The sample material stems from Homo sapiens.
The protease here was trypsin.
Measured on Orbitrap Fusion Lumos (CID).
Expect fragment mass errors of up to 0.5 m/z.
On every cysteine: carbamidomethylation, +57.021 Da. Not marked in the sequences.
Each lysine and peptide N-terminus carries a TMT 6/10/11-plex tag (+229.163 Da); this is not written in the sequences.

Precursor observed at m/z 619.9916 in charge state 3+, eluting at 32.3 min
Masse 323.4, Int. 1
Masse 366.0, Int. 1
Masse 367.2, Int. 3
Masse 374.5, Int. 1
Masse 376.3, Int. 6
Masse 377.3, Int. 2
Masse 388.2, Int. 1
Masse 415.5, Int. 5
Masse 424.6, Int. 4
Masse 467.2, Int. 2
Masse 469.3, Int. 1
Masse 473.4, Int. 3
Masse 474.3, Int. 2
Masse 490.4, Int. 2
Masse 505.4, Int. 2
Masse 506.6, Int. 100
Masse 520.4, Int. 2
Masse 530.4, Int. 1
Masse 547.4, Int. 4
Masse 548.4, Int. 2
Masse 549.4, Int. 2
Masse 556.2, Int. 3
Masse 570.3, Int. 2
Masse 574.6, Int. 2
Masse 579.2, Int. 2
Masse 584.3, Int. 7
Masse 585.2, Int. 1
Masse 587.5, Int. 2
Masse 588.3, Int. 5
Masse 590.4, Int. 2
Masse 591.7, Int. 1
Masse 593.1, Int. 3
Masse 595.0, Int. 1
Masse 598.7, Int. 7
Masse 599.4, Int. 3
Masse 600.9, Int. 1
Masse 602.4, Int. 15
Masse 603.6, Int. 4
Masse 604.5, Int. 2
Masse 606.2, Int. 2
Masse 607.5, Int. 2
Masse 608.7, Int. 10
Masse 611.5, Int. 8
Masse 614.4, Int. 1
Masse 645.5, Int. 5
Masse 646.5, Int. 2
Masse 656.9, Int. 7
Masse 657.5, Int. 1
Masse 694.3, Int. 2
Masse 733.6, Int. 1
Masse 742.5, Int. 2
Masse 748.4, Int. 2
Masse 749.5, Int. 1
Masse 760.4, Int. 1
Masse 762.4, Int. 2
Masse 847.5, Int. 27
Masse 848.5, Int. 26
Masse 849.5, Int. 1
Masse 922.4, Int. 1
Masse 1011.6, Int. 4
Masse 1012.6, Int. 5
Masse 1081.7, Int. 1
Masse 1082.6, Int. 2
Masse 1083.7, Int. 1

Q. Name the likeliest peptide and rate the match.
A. SSENTVPPGDPGDK (confident)

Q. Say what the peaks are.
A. y4 = 645.5, y8 = 1011.6, y8 2+ = 506.6, b6 = 847.5, y13-H2O 2+ = 762.4, a3 = 505.4, y4 isotope = 646.5